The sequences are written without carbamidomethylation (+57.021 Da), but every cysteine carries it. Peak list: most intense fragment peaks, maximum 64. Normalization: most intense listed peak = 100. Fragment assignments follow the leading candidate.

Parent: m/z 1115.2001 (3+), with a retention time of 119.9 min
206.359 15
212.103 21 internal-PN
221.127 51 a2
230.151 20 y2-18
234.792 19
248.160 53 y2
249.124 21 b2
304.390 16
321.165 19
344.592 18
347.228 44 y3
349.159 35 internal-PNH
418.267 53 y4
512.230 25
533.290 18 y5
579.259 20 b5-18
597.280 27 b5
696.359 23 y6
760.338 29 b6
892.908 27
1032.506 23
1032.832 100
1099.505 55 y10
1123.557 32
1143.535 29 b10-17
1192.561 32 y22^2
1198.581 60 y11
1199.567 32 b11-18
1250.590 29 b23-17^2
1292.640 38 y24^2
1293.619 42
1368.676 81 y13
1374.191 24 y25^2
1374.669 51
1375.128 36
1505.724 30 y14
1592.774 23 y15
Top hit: TFPNHYSIVTGLYEESHGIVANSMYDAVTK
ID confidence: 0.90
Other candidates: -
Modified residues: none
Chemical formula: C150H223N37O48S
Calculated mass: 3342.5867 Da
Mass error: -2.5 ppm
Intensity explained: 67%
Backbone bonds with an ion: 14 of 29
From protein: Bis(5'-adenosyl)-triphosphatase ENPP4 (ENPP4, Q9Y6X5)
Organism: Homo sapiens
Observed mass: 3342.578 Da
Residues whose order the peaks leave open: T1-F2, P3-H5, S7-I8, V9-E15, G18-I19, A21-M24, T29-K30

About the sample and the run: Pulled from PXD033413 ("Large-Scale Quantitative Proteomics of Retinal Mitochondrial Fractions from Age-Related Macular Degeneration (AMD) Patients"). organism=Homo sapiens. Conditions of this sample: material: retinal pigment epithelium, organelle-enriched fraction; clinical group: early AMD (Minnesota Grading System stage 2). Enzymatic digestion was performed using trypsin. MS/MS acquired on Orbitrap Fusion Lumos.